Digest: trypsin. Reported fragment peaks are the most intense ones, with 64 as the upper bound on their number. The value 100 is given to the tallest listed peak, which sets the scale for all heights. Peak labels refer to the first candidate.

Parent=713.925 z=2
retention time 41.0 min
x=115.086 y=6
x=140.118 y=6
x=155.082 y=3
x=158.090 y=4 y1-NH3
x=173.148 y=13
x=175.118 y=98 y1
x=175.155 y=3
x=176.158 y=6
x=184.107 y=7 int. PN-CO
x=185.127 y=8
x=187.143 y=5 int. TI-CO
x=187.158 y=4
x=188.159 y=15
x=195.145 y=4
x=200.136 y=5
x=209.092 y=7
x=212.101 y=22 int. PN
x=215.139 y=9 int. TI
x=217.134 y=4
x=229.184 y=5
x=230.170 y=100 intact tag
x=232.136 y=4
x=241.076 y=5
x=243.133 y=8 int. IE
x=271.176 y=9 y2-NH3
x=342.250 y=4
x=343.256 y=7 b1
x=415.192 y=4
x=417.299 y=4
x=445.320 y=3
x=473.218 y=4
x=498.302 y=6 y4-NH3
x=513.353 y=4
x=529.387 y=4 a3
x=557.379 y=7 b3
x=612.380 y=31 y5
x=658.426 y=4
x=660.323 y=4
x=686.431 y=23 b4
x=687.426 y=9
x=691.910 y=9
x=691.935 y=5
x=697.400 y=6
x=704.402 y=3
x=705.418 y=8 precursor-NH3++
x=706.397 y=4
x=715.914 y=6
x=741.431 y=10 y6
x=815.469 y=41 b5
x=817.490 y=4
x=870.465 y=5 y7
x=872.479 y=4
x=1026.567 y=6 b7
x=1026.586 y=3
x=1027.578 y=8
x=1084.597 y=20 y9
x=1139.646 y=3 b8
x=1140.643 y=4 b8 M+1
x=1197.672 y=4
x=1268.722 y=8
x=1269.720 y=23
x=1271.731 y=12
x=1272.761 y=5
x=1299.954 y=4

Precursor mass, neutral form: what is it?
The expression (m/z − 1.00728) × 2 evaluates to 1425.835 Da.

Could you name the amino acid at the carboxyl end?
R, that is, arginine.

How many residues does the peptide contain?
The peptide is 10 residues long.

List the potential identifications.
(tmt)-LTIEEPNLIR [very strong, 99%]